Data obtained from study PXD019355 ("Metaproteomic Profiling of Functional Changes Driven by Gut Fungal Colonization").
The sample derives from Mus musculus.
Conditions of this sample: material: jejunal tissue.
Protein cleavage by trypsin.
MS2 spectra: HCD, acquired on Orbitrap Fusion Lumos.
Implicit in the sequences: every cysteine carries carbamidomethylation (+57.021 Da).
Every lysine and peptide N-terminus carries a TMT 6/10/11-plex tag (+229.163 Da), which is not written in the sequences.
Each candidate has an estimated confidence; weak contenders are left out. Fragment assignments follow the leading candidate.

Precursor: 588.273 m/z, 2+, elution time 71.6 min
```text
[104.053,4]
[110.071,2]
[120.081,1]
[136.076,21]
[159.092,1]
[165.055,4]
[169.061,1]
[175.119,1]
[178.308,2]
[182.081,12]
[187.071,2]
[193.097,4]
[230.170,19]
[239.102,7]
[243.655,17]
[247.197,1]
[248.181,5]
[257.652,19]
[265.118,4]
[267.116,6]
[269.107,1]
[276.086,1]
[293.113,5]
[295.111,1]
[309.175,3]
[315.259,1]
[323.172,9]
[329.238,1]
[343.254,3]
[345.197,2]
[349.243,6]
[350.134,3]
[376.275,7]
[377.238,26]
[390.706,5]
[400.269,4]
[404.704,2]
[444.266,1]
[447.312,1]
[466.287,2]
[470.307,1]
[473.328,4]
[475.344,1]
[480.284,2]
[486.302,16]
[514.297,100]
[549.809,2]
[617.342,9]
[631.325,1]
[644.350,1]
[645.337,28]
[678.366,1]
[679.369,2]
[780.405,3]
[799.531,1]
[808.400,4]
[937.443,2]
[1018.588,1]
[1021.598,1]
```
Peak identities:
M immonium	104.05
H immonium	110.07
F immonium	120.08
Y immonium	136.08
int. EG-H2O	169.06
y1	182.08
int. EG	187.07
whole tag	230.17
y2	239.10
int. YE-CO	265.12
int. MY-CO	267.12
int. HM	269.11
int. YE	293.11
int. MY	295.11
a1	349.24
y3-H2O	350.13
b1	377.24
b4++	404.70
a2	486.30
b2	514.30
a3	617.34
b3	645.34
a4	780.41
b4	808.40
b5	937.44
Ranked matches:
- FHMYEGY [secure, 98%]
Chemical formula: C53[13C]4H75N10[15N]O14S; Monoisotopic mass: 1174.5320 Da; Cleavages seen: 6 of 6; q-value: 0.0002; Measured neutral mass: 1174.531 Da; Order taken from the database: none